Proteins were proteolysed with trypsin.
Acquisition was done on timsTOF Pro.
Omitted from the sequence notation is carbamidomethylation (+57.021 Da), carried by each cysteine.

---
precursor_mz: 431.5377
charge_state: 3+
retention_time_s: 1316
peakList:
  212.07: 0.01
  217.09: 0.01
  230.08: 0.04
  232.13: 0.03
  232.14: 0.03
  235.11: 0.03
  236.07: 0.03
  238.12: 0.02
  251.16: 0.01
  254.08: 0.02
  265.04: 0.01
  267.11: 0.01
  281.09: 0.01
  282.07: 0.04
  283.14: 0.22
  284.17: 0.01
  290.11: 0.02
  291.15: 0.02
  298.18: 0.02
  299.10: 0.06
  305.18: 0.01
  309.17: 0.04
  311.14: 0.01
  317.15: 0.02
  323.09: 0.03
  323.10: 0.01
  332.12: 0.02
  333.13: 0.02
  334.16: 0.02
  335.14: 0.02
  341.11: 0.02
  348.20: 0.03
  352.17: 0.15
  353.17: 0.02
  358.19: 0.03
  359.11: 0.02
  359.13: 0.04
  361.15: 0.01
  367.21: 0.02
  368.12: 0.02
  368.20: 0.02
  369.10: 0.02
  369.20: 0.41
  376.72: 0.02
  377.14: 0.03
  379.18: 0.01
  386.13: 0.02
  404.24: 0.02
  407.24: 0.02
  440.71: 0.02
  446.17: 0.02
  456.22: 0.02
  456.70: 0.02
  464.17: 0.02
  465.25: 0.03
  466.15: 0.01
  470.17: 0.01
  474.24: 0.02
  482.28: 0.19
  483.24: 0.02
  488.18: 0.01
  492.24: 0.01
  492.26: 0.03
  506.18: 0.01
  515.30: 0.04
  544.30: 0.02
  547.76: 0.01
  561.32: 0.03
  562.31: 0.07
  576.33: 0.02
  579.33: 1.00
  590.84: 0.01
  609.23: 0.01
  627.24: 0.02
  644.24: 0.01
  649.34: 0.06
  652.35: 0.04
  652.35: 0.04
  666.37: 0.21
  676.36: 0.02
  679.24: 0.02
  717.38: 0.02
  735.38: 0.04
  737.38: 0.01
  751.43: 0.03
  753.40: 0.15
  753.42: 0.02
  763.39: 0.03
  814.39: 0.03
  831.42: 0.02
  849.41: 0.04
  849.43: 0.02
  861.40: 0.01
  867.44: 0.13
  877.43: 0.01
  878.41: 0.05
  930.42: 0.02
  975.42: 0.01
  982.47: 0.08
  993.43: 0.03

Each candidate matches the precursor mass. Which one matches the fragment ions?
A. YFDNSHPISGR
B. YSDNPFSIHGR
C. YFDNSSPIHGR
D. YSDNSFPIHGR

Option C, YFDNSSPIHGR. Matching the b and y ions to the spectrum gives 7 for A, 3 for B, 10 for C and 4 for D.

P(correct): 99%
Peak annotations:
579.33 → y5
369.20 → y3
283.14 → a2
666.37 → y6
482.28 → y4
352.17 → y3-NH3
753.40 → y7
867.44 → y8
982.47 → y9
562.31 → y5-NH3
649.34 → y6-NH3
230.08 → internal DN
735.38 → y7-H2O
465.25 → y4-NH3
348.20 → internal PIH
232.14 → y2
377.14 → internal FDN
849.43 → y8-H2O
627.24 → b5
298.18 → internal SPI
464.17 → internal FDNS
368.20 → y7-H2O 2+
609.23 → b5-H2O
311.14 → b2